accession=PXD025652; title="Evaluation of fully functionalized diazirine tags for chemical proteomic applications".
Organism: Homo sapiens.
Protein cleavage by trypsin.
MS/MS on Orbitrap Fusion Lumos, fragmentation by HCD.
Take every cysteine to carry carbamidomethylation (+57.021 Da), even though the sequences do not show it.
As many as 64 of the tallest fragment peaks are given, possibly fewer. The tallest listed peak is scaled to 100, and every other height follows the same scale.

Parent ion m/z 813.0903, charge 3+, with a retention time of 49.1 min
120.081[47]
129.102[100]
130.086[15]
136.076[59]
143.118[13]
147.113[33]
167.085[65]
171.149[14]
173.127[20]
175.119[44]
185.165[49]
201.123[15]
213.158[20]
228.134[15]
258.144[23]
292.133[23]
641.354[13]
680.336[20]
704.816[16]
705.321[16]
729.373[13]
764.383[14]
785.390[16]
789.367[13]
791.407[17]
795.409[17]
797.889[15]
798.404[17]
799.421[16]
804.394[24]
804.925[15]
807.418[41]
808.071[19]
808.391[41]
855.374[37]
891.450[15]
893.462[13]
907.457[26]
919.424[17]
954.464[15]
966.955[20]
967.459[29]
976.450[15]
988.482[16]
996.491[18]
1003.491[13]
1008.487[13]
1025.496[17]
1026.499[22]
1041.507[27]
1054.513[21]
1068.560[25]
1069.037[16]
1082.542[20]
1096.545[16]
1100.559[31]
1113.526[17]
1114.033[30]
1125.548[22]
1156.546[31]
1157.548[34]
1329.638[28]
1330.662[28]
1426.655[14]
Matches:
* RGFAFVTFDDHDSVDKIVIQK | 0.90
Mass error: +2.2 ppm
What each peak is:
120.081[47] "immonium F"
129.102[100] "y1-H2O"
130.086[15] "y1-NH3"
136.076[59] "unassigned"
143.118[13] "unassigned"
147.113[33] "y1"
167.085[65] "unassigned"
171.149[14] "unassigned"
173.127[20] "unassigned"
175.119[44] "unassigned"
185.165[49] "unassigned"
201.123[15] "unassigned"
213.158[20] "unassigned"
228.134[15] "unassigned"
258.144[23] "y2-NH3"
292.133[23] "unassigned"
641.354[13] "y11^2"
680.336[20] "unassigned"
704.816[16] "b12^2"
705.321[16] "b12^2 13C"
729.373[13] "unassigned"
764.383[14] "unassigned"
785.390[16] "unassigned"
789.367[13] "b14-NH3^2"
791.407[17] "unassigned"
795.409[17] "unassigned"
797.889[15] "unassigned"
798.404[17] "unassigned"
799.421[16] "unassigned"
804.394[24] "unassigned"
804.925[15] "unassigned"
807.418[41] "prec-NH3^3"
808.071[19] "unassigned"
808.391[41] "unassigned"
855.374[37] "b15^2"
891.450[15] "unassigned"
893.462[13] "unassigned"
907.457[26] "unassigned"
919.424[17] "b16^2"
954.464[15] "unassigned"
966.955[20] "b17-H2O^2"
967.459[29] "b17-NH3^2"
976.450[15] "unassigned"
988.482[16] "unassigned"
996.491[18] "unassigned"
1003.491[13] "y17^2"
1008.487[13] "unassigned"
1025.496[17] "b18^2"
1026.499[22] "unassigned"
1041.507[27] "b9"
1054.513[21] "unassigned"
1068.560[25] "unassigned"
1069.037[16] "unassigned"
1082.542[20] "unassigned"
1096.545[16] "unassigned"
1100.559[31] "unassigned"
1113.526[17] "unassigned"
1114.033[30] "unassigned"
1125.548[22] "unassigned"
1156.546[31] "b10"
1157.548[34] "b10 13C"
1329.638[28] "unassigned"
1330.662[28] "unassigned"
1426.655[14] "unassigned"